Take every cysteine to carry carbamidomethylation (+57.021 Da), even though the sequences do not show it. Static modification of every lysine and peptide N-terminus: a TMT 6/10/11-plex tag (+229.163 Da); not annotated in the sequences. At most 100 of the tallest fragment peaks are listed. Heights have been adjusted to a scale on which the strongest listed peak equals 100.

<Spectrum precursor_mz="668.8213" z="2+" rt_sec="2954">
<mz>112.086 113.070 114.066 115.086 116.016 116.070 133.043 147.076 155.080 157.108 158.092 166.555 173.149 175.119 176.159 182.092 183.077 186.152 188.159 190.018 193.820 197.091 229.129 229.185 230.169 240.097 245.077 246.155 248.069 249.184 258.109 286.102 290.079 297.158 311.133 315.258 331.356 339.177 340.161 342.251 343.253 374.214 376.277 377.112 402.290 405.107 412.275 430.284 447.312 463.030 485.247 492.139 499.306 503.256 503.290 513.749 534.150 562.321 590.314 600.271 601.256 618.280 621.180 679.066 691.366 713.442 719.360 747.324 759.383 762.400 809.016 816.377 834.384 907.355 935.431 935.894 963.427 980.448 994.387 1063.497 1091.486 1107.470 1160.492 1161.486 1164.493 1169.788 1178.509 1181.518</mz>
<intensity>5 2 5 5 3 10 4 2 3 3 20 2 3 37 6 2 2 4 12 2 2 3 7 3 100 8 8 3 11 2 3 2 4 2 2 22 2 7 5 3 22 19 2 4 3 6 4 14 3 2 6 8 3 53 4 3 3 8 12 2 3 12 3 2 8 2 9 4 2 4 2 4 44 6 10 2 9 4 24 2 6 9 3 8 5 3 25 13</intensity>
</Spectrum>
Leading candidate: ISCEDEQAR 99%
Modified residues: only the fixed ones; Elemental formula: C50[13C]4H90N15[15N]O21S; Calculated monoisotopic mass: 1335.6292 Da; Mass error: -0.8 ppm; Matched intensity: 73%; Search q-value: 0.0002; Protein's organism: Homo sapiens; Order not shown by the fragments: none
Peak identities:
| m/z | ion |
|---|---|
| 230.17 | intact tag |
| 503.26 | y4 |
| 834.38 | b5 |
| 175.12 | y1 |
| 994.39 | y8 |
| 315.26 | a1 |
| 343.25 | b1 |
| 158.09 | y1-NH3 |
| 374.21 | y3 |
| 430.28 | b2 |
| 590.31 | b3 |
| 618.28 | y5 |
| 248.07 | internal-SC |
| 935.43 | a6 |
| 719.36 | b4 |
| 963.43 | b6 |
| 691.37 | a4 |
| 240.10 | internal-EQ-H2O |
| 562.32 | a3 |
| 245.08 | internal-ED |
| 492.14 | internal-SCED |
| 229.13 | y2-NH3 |
| 405.11 | internal-CED |
| 1091.49 | b7 |
| 485.25 | y4-H2O |
| 907.36 | y7 |
| 112.09 | imm(R-NH3) |
| 377.11 | internal-SCE |
| 816.38 | b5-H2O |
| 133.04 | imm(C(cam)) |
| 290.08 | internal-CE |
| 747.32 | y6 |
| 412.28 | b2-H2O |
| 258.11 | internal-EQ |
| 402.29 | a2 |
| 601.26 | y5-NH3 |
| 157.11 | y1-H2O |
| 534.15 | internal-CEDE |
| 246.16 | y2 |
| 1063.50 | a7 |
| 600.27 | y5-H2O |

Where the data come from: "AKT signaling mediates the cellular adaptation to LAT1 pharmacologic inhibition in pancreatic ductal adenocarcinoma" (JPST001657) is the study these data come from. The sample was obtained from Homo sapiens. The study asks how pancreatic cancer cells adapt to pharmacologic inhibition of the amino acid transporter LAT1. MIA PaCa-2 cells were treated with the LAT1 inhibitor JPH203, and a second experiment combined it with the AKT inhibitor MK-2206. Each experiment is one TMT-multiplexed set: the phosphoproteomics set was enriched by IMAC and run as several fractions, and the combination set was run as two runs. Proteolysis: trypsin. Spectra from Q Exactive.